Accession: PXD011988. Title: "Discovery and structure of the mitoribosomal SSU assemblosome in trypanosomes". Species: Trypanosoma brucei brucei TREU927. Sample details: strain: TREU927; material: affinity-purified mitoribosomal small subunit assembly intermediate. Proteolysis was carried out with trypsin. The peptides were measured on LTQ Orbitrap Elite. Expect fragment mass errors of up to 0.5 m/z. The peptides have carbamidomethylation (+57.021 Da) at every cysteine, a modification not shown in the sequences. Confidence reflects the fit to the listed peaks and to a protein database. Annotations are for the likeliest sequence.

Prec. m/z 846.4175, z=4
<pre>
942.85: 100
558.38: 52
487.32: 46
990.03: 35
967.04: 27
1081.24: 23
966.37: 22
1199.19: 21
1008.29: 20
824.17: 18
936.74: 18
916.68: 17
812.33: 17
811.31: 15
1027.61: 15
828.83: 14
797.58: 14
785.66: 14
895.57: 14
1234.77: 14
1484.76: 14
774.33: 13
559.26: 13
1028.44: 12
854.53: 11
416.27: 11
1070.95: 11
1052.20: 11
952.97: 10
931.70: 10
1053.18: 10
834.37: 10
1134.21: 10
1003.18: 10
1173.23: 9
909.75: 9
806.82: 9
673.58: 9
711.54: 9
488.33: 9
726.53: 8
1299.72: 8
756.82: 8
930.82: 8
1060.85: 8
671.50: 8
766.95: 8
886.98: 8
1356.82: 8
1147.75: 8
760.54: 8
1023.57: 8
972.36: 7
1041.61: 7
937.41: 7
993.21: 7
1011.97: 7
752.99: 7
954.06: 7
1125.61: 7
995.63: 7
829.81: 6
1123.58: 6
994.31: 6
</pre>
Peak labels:
ion	m/z
y3	416.27
y4	487.32
y4 13C	488.33
y5	558.38
y5 13C	559.26
y6	671.50
b14^2	726.53
y7	785.66
b16^2	797.58
b8	811.31
b17^2	854.53
y16^2 or b9-NH3	895.57
y8	916.68
y17^2	930.82
b10-H2O	1041.61
b21^2	1060.85
y21^2	1081.24
b22^2	1134.21
b25^2	1299.72
b26^2	1356.82
Likeliest peptide: DKPSNVAVTFYGDGAANQGQVFEAMNIAALQR
Confidence: high
Modifications: none; Formula: C147H228N42O48S; Monoisotopic mass: 3381.6412 Da; Precursor mass error: -0.1 ppm; Matched intensity: 34%; Bonds covered: 14 of 31; Protein: pyruvate dehydrogenase (acetyl-transferring) (Tb10.389.0890, Q388X3); Residues: 175-206; Protein's organism: Trypanosoma brucei; Precursor neutral mass: 3381.641 Da